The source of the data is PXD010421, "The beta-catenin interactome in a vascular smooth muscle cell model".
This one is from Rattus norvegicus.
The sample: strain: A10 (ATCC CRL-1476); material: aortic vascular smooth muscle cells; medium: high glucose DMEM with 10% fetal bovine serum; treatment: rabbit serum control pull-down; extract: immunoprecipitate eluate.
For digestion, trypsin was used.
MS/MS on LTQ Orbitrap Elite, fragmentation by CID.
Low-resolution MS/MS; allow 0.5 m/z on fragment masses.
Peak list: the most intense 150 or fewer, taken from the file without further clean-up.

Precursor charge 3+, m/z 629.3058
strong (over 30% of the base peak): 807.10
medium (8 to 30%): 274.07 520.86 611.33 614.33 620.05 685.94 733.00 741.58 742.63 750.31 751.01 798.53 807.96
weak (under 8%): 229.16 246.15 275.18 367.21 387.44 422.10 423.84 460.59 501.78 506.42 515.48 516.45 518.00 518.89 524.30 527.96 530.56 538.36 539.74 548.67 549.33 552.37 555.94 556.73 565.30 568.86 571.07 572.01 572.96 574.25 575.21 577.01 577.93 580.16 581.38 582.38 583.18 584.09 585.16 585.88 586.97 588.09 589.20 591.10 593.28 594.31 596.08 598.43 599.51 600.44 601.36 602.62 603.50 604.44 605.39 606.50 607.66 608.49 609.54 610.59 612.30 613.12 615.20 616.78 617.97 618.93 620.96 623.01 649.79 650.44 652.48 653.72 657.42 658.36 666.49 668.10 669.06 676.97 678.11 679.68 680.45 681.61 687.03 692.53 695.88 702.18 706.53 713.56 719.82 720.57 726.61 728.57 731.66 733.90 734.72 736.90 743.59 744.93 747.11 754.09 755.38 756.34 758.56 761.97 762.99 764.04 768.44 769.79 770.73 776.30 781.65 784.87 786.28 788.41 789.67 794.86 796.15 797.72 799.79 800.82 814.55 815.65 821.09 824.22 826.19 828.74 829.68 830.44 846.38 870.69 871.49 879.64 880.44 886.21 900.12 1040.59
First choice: no peptide assigned